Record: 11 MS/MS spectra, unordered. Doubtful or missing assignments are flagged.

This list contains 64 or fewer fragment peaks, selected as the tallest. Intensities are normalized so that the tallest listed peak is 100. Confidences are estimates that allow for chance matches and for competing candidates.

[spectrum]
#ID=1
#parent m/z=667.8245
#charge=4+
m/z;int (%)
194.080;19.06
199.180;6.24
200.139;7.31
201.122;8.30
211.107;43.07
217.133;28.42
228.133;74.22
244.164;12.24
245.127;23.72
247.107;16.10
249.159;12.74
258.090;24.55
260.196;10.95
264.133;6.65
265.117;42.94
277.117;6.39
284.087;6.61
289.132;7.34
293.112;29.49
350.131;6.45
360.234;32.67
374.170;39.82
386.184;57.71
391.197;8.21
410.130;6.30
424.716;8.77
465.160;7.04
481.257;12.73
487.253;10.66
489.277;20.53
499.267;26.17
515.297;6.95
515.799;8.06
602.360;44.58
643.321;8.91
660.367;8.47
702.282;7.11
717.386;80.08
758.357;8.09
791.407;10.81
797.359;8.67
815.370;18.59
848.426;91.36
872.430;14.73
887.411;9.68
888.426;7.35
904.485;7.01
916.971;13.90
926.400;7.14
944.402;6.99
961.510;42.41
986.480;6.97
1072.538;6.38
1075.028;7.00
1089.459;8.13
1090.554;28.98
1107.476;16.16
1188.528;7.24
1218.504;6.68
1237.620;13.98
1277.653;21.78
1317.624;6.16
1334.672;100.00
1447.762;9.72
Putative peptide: VQYEGDGSPC[Carbamidomethyl]KIPFEIMDLEK[Carbamidomethyl]R 70% / anything else 30%
Annotated peaks: 360.234 = y2 +K[Carbamidomethyl]R; 489.277 = y3 +E; 602.360 = y4 +L; 717.386 = y5 +D; 848.426 = y6 +M; 424.716 = y6(2+); 961.510 = y7 +I; 481.257 = y7(2+); 1090.554 = y8 +E; 1237.620 = y9 +F; 1334.672 = y10 +P; 1447.762 = y11 +I; 916.971 = y14(2+) +PC[Carbamidomethyl]K; 1075.028 = y18(2+); 228.133 = b2 +VQ; 391.197 = b3 +Y; 1072.538 = y8-H2O; 211.107 = b2-NH3; 374.170 = b3-NH3; 200.139 = a2; 217.133 = int PF-CO; 245.127 = int PF; 258.090 = int PC[Carbamidomethyl]; 265.117 = int YE-CO; 277.117 = int FE; 289.132 = int C[Carbamidomethyl]K; 293.112 = int YE; 350.131 = int YEG; 386.184 = int PC[Carbamidomethyl]K; 465.160 = int YEGD; 487.253 = int IPFE; 499.267 = int PC[Carbamidomethyl]KI

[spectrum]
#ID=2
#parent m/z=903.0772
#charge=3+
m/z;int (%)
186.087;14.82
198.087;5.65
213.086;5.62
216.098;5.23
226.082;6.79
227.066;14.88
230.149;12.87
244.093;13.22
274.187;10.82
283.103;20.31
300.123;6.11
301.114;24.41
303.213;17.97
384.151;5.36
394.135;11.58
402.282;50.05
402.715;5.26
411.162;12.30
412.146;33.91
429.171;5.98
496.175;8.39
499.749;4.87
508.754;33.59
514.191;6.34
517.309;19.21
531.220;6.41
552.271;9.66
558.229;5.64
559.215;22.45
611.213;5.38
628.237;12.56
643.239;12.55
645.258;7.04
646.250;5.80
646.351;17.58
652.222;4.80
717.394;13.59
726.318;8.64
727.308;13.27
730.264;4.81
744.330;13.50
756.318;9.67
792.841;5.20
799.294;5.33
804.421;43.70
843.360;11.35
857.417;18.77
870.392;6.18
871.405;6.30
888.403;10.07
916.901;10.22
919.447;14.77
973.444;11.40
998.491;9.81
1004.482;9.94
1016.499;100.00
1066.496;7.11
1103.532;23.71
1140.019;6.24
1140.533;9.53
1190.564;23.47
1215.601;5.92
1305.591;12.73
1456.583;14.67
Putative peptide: QDGQFSVLFTKC[Trioxidation]DSSPDSAEDVRK 90%
Modified residues: trioxidation on C12; Theoretical neutral mass: 2706.2079 Da; Precursor mass error: +0.7 ppm; Share of listed intensity explained: 80%
Annotated peaks: 303.213 = y2 +RK; 402.282 = y3 +V; 517.309 = y4 +D; 646.351 = y5 +E; 717.394 = y6 +A; 804.421 = y7 +S; 402.715 = y7(2+); 919.447 = y8 +D; 1016.499 = y9 +P; 508.754 = y9(2+); 1103.532 = y10 +S; 552.271 = y10(2+); 1190.564 = y11 +S; 1305.591 = y12 +D; 1456.583 = y13 +C[Trioxidation]; 792.841 = y14(2+) +K; 843.360 = y15(2+) +T; 916.901 = y16(2+) +F; 973.444 = y17(2+) +L; 1066.496 = y19(2+) +SV; 1140.019 = y20(2+) +F; 244.093 = b2 +QD; 301.114 = b3 +G; 429.171 = b4 +Q; 998.491 = y9-H2O; 499.749 = y9-H2O(2+); 226.082 = b2-H2O; 227.066 = b2-NH3; 283.103 = b3-H2O; 411.162 = b4-H2O; 412.146 = b4-NH3; 558.229 = b5-H2O; 559.215 = b5-NH3; 645.258 = b6-H2O; 646.250 = b6-NH3; 744.330 = b7-H2O; 857.417 = b8-H2O; 1004.482 = b9-H2O; 216.098 = a2; 186.087 = int GQ; 213.086 = int PD; 230.149 = int TK

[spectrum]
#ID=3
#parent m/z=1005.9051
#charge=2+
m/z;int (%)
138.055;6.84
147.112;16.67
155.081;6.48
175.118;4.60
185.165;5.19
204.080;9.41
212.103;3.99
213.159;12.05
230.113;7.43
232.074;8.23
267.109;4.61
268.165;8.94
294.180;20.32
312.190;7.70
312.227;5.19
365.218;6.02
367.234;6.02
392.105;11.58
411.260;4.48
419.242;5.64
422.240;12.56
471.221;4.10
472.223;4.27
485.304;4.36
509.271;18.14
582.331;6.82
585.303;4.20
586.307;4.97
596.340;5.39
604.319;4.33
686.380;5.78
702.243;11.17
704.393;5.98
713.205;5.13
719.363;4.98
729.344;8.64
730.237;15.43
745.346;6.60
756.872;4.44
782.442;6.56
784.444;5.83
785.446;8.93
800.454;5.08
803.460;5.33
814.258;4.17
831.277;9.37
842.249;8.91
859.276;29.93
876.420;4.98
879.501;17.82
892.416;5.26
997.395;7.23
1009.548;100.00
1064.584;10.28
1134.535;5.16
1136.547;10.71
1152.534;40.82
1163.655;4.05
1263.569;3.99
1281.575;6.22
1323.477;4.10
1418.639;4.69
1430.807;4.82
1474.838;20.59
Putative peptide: no confident match

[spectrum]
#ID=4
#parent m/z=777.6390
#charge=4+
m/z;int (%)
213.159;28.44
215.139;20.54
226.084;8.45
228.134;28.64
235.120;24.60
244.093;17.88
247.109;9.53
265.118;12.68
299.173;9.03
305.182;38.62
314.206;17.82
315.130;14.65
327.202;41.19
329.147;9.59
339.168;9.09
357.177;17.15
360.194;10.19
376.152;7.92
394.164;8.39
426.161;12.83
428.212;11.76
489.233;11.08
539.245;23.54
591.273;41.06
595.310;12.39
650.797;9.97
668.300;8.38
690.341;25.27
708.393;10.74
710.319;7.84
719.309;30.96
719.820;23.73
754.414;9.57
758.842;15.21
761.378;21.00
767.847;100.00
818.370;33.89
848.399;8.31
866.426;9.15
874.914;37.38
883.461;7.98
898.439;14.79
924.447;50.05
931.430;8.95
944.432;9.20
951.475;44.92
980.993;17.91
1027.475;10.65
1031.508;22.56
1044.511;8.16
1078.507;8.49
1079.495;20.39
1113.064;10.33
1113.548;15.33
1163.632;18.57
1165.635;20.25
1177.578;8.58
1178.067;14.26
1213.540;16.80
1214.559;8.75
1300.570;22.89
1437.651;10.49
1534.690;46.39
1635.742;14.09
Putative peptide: VVQAENLEYTIVITPHSGEEHAVGNDTGK 75% / anything else 25%
Annotated peaks: 305.182 = y3 +TGK; 591.273 = y6 +GND; 690.341 = y7 +V; 761.378 = y8 +A; 898.439 = y9 +H; 1027.475 = y10 +E; 1213.540 = y12 +GE; 1300.570 = y13 +S; 650.797 = y13(2+); 1437.651 = y14 +H; 719.309 = y14(2+); 1534.690 = y15 +P; 767.847 = y15(2+); 1635.742 = y16 +T; 818.370 = y16(2+); 874.914 = y17(2+) +I; 924.447 = y18(2+) +V; 980.993 = y19(2+) +I; 1031.508 = y20(2+) +T; 1113.064 = y21(2+) +Y; 1177.578 = y22(2+) +E; 327.202 = b3 +VVQ; 754.414 = b7; 883.461 = b8 +E; 710.319 = y14-H2O(2+); 758.842 = y15-H2O(2+); 866.426 = b8-NH3; 213.159 = int IV; 215.139 = int TI; 226.084 = int EN-H2O; 228.134 = int VQ; 235.120 = int PH; 244.093 = int EN; 247.109 = int YT-H2O; 265.118 = int YT; 299.173 = int VQA; 314.206 = int TIV; 315.130 = int AEN; 329.147 = int QAE; 339.168 = int ENL-H2O; 357.177 = int ENL; 428.212 = int VQAE

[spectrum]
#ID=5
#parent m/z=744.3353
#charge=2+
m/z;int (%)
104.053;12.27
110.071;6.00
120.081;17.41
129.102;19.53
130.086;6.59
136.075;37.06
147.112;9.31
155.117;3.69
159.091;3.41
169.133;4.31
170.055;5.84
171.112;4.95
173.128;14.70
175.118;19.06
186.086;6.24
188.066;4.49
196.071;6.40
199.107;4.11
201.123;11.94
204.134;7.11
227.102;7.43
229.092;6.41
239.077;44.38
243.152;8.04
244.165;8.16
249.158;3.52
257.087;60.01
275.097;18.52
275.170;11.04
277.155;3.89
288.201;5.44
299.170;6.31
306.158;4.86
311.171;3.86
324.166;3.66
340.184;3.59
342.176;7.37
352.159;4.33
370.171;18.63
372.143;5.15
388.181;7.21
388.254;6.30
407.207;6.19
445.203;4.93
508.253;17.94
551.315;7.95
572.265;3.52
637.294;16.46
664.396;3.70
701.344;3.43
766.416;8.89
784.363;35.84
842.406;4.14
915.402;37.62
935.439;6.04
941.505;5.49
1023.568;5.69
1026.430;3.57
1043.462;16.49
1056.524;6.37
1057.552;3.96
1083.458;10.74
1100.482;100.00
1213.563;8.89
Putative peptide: [Carbamyl]-GSSIGQMFETTMR 85% / anything else 15%
Modified residues: carbamylation on the N-terminus; Theoretical neutral mass: 1486.6544 Da; Precursor mass error: +1.1 ppm; Share of listed intensity explained: 61%
Annotated peaks: 175.118 = y1 +R; 306.158 = y2 +M; 407.207 = y3 +T; 508.253 = y4 +T; 637.294 = y5 +E; 784.363 = y6 +F; 915.402 = y7 +M; 1043.462 = y8 +Q; 1100.482 = y9 +G; 1213.563 = y10 +I; 188.066 = b2 +[Carbamyl]-GS; 275.097 = b3 +S; 388.181 = b4 +I; 445.203 = b5 +G; 1026.430 = y8-NH3; 1083.458 = y9-NH3; 170.055 = b2-H2O; 257.087 = b3-H2O; 370.171 = b4-H2O; 171.112 = int IG; 173.128 = int SI-CO; 186.086 = int GQ; 201.123 = int SI; 299.170 = int IGQ; 104.053 = immonium M; 120.081 = immonium F

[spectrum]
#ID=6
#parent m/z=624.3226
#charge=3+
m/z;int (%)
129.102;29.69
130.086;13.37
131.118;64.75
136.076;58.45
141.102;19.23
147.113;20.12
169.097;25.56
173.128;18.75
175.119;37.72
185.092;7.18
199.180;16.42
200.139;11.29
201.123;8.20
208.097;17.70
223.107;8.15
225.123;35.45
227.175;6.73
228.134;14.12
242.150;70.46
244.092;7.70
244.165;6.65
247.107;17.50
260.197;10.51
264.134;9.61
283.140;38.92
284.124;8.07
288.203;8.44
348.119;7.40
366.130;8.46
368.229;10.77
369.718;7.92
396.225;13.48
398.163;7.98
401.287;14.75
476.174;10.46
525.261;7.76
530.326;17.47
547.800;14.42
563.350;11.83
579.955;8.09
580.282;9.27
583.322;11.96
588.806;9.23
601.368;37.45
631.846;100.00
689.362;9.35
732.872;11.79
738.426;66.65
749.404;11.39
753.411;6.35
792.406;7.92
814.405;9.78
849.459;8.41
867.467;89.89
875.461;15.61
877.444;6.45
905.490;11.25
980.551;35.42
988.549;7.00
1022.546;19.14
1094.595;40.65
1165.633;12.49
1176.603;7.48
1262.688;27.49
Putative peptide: IQYSDPANIEHAELIR at M+2 99%
Modified residues: none; Theoretical neutral mass: 1867.9428 Da; Share of listed intensity explained: 69%
Annotated peaks: 175.119 = y1 +R; 288.203 = y2 +I; 401.287 = y3 +L; 530.326 = y4 +E; 601.368 = y5 +A; 738.426 = y6 +H; 369.718 = y6(2+); 867.467 = y7 +E; 980.551 = y8 +I; 1094.595 = y9 +N; 547.800 = y9(2+); 1165.633 = y10 +A; 583.322 = y10(2+); 1262.688 = y11 +P; 631.846 = y11(2+); 689.362 = y12(2+) +D; 732.872 = y13(2+) +S; 814.405 = y14(2+) +Y; 242.150 = b2 +IQ; 849.459 = y7-H2O; 225.123 = b2-NH3; 141.102 = int PA-CO; 169.097 = int PA; 199.180 = int LI-CO; 200.139 = int NI-CO; 227.175 = int LI; 228.134 = int NI; 283.140 = int PAN; 284.124 = int DPA; 348.119 = int YSD-H2O; 366.130 = int YSD; 396.225 = int PANI; 136.076 = immonium Y

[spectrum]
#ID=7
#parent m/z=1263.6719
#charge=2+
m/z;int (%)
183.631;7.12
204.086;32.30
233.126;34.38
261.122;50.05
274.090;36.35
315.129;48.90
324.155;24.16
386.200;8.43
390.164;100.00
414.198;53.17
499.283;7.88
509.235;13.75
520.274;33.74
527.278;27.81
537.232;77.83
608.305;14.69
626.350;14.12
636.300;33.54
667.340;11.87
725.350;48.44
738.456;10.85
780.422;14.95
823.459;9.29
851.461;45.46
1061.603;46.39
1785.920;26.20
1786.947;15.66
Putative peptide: GEQVIVNPPEPVFLAPIPYEFVA at M+1 90%
Modified residues: none; Theoretical neutral mass: 2524.3254 Da; Share of listed intensity explained: 58%
Annotated peaks: 725.350 = y6; 315.129 = b3 +GEQ; 414.198 = b4 +V; 527.278 = b5 +I; 626.350 = b6 +V; 386.200 = a4; 499.283 = a5; 324.155 = int PPE; 390.164 = int PYE; 520.274 = int PPEPV; 537.232 = int PYEF; 636.300 = int PYEFV; 667.340 = int PPEPVF

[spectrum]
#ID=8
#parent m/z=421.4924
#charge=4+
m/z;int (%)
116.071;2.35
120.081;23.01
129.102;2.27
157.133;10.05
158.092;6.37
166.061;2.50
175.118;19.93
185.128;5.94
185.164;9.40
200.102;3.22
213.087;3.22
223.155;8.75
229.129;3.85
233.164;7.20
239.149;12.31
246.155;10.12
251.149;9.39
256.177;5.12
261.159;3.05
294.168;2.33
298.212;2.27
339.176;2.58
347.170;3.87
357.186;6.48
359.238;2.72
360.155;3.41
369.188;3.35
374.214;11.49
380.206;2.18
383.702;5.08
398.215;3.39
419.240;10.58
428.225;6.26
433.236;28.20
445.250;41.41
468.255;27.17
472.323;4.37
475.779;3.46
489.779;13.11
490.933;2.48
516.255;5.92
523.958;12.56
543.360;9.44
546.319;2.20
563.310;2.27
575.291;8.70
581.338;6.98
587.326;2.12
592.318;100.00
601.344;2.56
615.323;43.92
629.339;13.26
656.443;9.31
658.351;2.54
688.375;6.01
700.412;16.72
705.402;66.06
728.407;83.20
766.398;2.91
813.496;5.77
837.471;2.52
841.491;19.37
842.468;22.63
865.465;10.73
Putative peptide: IVRPDFIHLFAQAR 75% / anything else 25%
Annotated peaks: 175.118 = y1 +R; 246.155 = y2 +A; 374.214 = y3 +Q; 445.250 = y4 +A; 592.318 = y5 +F; 705.402 = y6 +L; 842.468 = y7 +H; 490.933 = y12(3+); 523.958 = y13(3+) +V; 581.338 = b5; 728.407 = b6 +F; 841.491 = b7 +I; 489.779 = b8(2+) +H; 546.319 = b9(2+) +L; 158.092 = y1-NH3; 229.129 = y2-NH3; 357.186 = y3-NH3; 428.225 = y4-NH3; 575.291 = y5-NH3; 688.375 = y6-NH3; 185.164 = a2; 700.412 = a6; 813.496 = a7; 200.102 = int AQ; 213.087 = int PD; 223.155 = int IH-CO; 233.164 = int FI-CO; 251.149 = int IH; 256.177 = int VR; 261.159 = int FI; 347.170 = int FAQ; 360.155 = int PDF; 369.188 = int RPD; 398.215 = int FIH; 468.255 = int VRPD; 516.255 = int RPDF; 120.081 = immonium F

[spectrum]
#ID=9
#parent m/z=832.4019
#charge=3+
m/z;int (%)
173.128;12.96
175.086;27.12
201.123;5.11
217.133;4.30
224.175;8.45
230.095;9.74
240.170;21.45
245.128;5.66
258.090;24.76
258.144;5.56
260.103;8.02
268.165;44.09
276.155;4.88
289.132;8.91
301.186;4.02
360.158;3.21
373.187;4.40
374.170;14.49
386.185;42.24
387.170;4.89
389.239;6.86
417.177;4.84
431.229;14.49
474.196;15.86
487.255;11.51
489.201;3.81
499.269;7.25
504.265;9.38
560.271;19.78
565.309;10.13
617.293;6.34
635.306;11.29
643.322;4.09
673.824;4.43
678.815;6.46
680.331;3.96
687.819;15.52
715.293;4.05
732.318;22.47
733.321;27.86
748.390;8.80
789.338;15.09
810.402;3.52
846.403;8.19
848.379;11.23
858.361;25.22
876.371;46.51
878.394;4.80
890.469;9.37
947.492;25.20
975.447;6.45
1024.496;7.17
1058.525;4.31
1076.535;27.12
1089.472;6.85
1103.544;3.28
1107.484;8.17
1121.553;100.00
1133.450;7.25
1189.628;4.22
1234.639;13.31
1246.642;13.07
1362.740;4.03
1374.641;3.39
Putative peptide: [Delta:H(2)C(2)]-IQYEGDGSPC[Carbamidomethyl]KIPFEIMDLEK 90%
Modified residues: an acetaldehyde adduct on the N-terminus and carbamidomethylation on C10; Theoretical neutral mass: 2494.1760 Da; Precursor mass error: +3.2 ppm; Share of listed intensity explained: 72%
Annotated peaks: 276.155 = y2 +EK; 389.239 = y3 +L; 504.265 = y4 +D; 635.306 = y5 +M; 748.390 = y6 +I; 1024.496 = y8 +FE; 1121.553 = y9 +P; 1234.639 = y10 +I; 1362.740 = y11 +K; 268.165 = b2 +[Delta:H(2)C(2)]-IQ; 431.229 = b3 +Y; 560.271 = b4 +E; 617.293 = b5 +G; 732.318 = b6 +D; 789.338 = b7 +G; 876.371 = b8 +S; 1133.450 = b10 +PC[Carbamidomethyl]; 1374.641 = b12 +KI; 687.819 = b12(2+); 258.144 = y2-H2O; 1103.544 = y9-H2O; 715.293 = b6-NH3; 858.361 = b8-H2O; 678.815 = b12-H2O(2+); 240.170 = a2; 848.379 = a8; 217.133 = int PF-CO; 230.095 = int PC[Carbamidomethyl]-CO; 245.128 = int PF; 258.090 = int PC[Carbamidomethyl]; 289.132 = int C[Carbamidomethyl]K; 360.158 = int IMD; 374.170 = int PFE; 386.185 = int PC[Carbamidomethyl]K; 487.255 = int IPFE; 489.201 = int EIMD; 499.269 = int PC[Carbamidomethyl]KI; 733.321 = int PFEIMD

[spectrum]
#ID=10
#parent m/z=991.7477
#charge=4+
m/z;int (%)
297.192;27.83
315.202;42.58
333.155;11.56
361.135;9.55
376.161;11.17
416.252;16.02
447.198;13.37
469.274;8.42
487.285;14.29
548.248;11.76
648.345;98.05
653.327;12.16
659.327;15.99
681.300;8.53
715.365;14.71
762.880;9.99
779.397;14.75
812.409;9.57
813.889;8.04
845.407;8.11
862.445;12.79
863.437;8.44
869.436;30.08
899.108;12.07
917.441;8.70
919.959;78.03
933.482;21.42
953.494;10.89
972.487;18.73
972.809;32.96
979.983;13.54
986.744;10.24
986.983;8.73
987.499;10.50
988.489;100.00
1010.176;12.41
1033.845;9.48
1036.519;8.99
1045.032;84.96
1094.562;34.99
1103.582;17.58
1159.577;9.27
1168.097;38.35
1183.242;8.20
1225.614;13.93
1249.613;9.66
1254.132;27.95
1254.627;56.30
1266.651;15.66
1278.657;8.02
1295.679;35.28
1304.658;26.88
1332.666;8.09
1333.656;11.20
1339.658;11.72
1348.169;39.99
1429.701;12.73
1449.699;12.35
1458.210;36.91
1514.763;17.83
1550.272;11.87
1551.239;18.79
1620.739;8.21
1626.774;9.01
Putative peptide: SKVTANNFALGYSTGDFVLHTNVNDGREFGGLIYQR at M+3 99%
Modified residues: none; Theoretical neutral mass: 3959.9555 Da; Share of listed intensity explained: 87%
Annotated peaks: 1295.679 = y11; 648.345 = y11(2+); 762.880 = y13(2+) +ND; 812.409 = y14(2+) +V; 869.436 = y15(2+) +N; 919.959 = y16(2+) +T; 988.489 = y17(2+) +H; 659.327 = y17(3+); 1045.032 = y18(2+) +L; 1094.562 = y19(2+) +V; 1168.097 = y20(2+) +F; 1225.614 = y21(2+) +D; 1254.132 = y22(2+) +G; 1304.658 = y23(2+) +T; 1348.169 = y24(2+) +S; 899.108 = y24(3+); 1429.701 = y25(2+) +Y; 1458.210 = y26(2+) +G; 972.487 = y26(3+); 1514.763 = y27(2+) +L; 1010.176 = y27(3+); 1550.272 = y28(2+) +A; 1033.845 = y28(3+); 315.202 = b3 +SKV; 416.252 = b4 +T; 487.285 = b5 +A; 715.365 = b7 +NN; 862.445 = b8 +F; 933.482 = b9 +A; 1103.582 = b11 +LG; 1266.651 = b12 +Y; 1626.774 = b16; 813.889 = b16(2+); 1333.656 = b25(2+); 1278.657 = y11-NH3; 979.983 = y17-NH3(2+); 1036.519 = y18-NH3(2+); 1159.577 = y20-NH3(2+); 1339.658 = y24-NH3(2+); 1449.699 = y26-NH3(2+); 297.192 = b3-H2O; 469.274 = b5-H2O; 845.407 = b8-NH3; 1249.613 = b12-NH3; 986.744 = precursor-NH3(4+); 333.155 = int NFA; 361.135 = int STGD; 376.161 = int NNF; 447.198 = int ANNF; 1254.627 = y22(2+) 13C

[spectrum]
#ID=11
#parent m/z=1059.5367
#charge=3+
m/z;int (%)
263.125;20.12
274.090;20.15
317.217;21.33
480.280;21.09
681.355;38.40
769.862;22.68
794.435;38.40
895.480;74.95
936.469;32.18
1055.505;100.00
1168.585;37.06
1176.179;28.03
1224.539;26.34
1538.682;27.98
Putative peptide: ELHDAISGIGTDEEAIIEILC[Carbamidomethyl]TLSNYGIK at M+2 90%
Modified residues: carbamidomethylation on C21; Theoretical neutral mass: 3173.5802 Da; Share of listed intensity explained: 81%
Annotated peaks: 317.217 = y3 +GIK; 480.280 = y4 +Y; 681.355 = y6 +SN; 794.435 = y7 +L; 895.480 = y8 +T; 1055.505 = y9 +C[Carbamidomethyl]; 1168.585 = y10 +L; 936.469 = b9; 1538.682 = b15; 769.862 = b15(2+)

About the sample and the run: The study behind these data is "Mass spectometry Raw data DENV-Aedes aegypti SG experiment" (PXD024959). The study's record names Aedes aegypti and Dengue virus. Protease used: trypsin.